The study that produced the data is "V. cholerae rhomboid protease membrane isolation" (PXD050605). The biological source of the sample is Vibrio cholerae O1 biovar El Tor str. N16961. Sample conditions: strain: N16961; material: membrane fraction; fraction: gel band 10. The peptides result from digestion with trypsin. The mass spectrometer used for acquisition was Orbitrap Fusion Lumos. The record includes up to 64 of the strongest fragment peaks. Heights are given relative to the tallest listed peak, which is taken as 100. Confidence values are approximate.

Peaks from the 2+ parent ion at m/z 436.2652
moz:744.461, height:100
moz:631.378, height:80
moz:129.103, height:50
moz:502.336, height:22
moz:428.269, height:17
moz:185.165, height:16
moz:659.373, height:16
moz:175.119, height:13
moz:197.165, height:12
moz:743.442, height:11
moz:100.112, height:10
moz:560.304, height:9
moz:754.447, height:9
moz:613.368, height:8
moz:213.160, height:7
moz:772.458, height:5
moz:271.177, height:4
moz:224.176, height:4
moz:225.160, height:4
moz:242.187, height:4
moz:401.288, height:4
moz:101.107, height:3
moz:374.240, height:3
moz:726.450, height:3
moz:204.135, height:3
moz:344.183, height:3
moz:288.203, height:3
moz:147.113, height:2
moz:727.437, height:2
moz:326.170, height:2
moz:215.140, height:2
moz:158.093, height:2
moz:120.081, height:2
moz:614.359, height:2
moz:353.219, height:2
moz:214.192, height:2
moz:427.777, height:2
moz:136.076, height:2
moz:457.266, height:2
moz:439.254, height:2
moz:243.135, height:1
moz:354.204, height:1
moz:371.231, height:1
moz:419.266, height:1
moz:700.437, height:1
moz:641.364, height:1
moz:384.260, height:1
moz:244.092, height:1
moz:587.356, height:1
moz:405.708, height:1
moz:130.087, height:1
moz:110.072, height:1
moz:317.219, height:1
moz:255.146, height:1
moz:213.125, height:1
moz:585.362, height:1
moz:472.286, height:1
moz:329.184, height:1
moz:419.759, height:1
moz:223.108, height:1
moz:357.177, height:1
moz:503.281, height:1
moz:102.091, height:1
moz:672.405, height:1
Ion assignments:
m/z 129.103: y1-H2O
m/z 185.165: a2
m/z 659.373: y7
m/z 560.304: y6
m/z 754.447: y8-H2O
m/z 213.160: b2
m/z 772.458: y8
m/z 101.107: imm K
m/z 374.240: y4
m/z 204.135: y2
m/z 147.113: y1
m/z 641.364: y7-H2O
m/z 130.087: y1-NH3
m/z 317.219: y3
m/z 503.281: y5
Proposed peptides:
1) VLVGEGLGK: 99%
Mods: none
Formula: C39H70N10O12
Theoretical neutral mass: 870.5175 Da
Mass error: -1.9 ppm
Bonds covered: 8 of 8
Stretches of unproven order: none